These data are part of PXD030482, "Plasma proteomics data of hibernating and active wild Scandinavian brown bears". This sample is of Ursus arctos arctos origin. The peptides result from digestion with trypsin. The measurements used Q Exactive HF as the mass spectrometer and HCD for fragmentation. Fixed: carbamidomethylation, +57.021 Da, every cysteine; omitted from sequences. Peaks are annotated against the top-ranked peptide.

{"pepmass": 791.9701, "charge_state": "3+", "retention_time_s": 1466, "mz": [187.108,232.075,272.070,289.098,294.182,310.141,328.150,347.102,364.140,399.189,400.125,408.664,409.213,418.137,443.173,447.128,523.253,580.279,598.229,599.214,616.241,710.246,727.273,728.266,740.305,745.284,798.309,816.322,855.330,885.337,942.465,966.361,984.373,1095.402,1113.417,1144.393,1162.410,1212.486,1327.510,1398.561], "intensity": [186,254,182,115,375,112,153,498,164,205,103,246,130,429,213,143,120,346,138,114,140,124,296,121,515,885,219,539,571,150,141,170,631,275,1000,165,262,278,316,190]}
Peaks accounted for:
int AC 232.075
b2-17 272.070
b2 289.098
y2 294.182
int EPT-18 310.141
int EPT 328.150
int CAD 347.102
int PTEA 399.189
b3-18 400.125
y3 409.213
b3 418.137
int DCGN 447.128
y4 523.253
y5 580.279
b5-18 598.229
b5-17 599.214
b5 616.241
b6-18 727.273
b6-17 728.266
y6 740.305
b6 745.284
b7-18 798.309
b7 816.322
y7 855.330
y8-18 966.361
y8 984.373
y9-18 1095.402
y9 1113.417
b10-18 1144.393
b10 1162.410
y10 1212.486
y11 1327.510
y12 1398.561
Potential peptides:
- QCEPTEACADVEEDCGNDFK: 0.99
Monoisotopic mass: 2372.8831 Da; Explained intensity: 89%; Bond coverage: 16 of 19; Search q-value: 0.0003; Protein: Complement component C9 (C9, A0A384C7Q7); Order not fixed by the main ion series: Q1-C2, P4-T5, F19-K20